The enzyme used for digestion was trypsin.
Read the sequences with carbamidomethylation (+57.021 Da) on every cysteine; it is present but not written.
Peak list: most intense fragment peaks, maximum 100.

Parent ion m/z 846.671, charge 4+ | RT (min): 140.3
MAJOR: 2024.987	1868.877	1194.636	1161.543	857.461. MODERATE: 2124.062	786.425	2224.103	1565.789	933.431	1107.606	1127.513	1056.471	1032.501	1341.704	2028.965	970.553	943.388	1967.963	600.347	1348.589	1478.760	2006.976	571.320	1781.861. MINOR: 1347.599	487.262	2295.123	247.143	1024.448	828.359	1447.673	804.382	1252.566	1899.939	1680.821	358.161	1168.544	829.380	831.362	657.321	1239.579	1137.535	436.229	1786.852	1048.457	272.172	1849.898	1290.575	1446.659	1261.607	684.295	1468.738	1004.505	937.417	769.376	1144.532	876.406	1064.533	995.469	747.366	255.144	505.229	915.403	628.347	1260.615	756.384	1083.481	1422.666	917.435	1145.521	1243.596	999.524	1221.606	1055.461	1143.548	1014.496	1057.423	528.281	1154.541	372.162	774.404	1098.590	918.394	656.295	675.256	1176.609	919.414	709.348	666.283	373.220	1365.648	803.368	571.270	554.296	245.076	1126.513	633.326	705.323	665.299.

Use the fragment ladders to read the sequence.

At charge 4+, a precursor m/z of 846.671 gives a neutral mass of 3382.655 Da.

y ladder from the C-terminus, baseline water + proton = 19.018:
y2 272.172: +253.154 = a gap (could be P + R, in either order)
y3 373.220: +101.048 = T
y4 487.262: +114.042 = N
y5 600.347: +113.085 = L/I
y6 786.425: +186.078 = W
y7 857.461: +71.036 = A
y8 970.553: +113.092 = L/I
y9 1107.606: +137.053 = H
y10 1194.636: +87.030 = S
y11 1341.704: +147.068 = F
y12 1478.760: +137.056 = H
y13 1565.789: +87.029 = S
y14 1680.821: +115.032 = D
y15 1781.861: +101.040 = T
y16 1868.877: +87.016 = S
y17 1967.963: +99.086 = V
y18 2024.987: +57.024 = G
y19 2124.062: +99.075 = V
Difference between MH+ and the last y ion: 1259.60 = a gap that this step does not resolve

Reading from the N-terminal end, the b series starts at a proton (1.007):
b 358.161: +357.154 = a gap that this step does not resolve
b 505.229: +147.068 = F
b 633.326: +128.097 = K
b 747.366: +114.040 = N
b 876.406: +129.040 = E
b 933.431: +57.025 = G
b 1032.501: +99.070 = V
b 1161.543: +129.042 = E
b 1260.615: +99.072 = V

These steps get as far as [357.154]FKNEGVEVVGVSTDSHFSHLAWLNT[253.154], leaving the gaps open. L = Leu or Ile.

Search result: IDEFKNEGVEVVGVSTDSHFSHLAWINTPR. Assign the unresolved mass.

357.154: IDE, 357.154 by calculation
253.154: PR, 253.154 by calculation
Total: 3382.658 Da calculated, 3382.655 Da from the precursor.

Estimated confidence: firm, 99%
Peak assignments: {"int. DE": 245.076, "y2-NH3+": 255.144, "y2+": 272.172, "b3+": 358.161, "y3+": 373.220, "y4+": 487.262, "b4+": 505.229, "y5+": 600.347, "b5+": 633.326, "b6+": 747.366, "y13-H2O++": 774.404, "y6+": 786.425, "y7+": 857.461, "b7+": 876.406, "b8+": 933.431, "y8+": 970.553, "a9+": 1004.505, "b9-H2O+": 1014.496, "b9+": 1032.501, "y9+": 1107.606, "b10-NH3+": 1144.532, "b10+": 1161.543, "y10+": 1194.636, "b11-NH3+": 1243.596, "b11+": 1260.615, "b11+ isotope": 1261.607, "y11+": 1341.704, "y12+": 1478.760, "y13+": 1565.789, "y14+": 1680.821, "y15+": 1781.861, "y16+": 1868.877, "y17+": 1967.963, "y18-H2O+": 2006.976, "y18+": 2024.987, "y19+": 2124.062}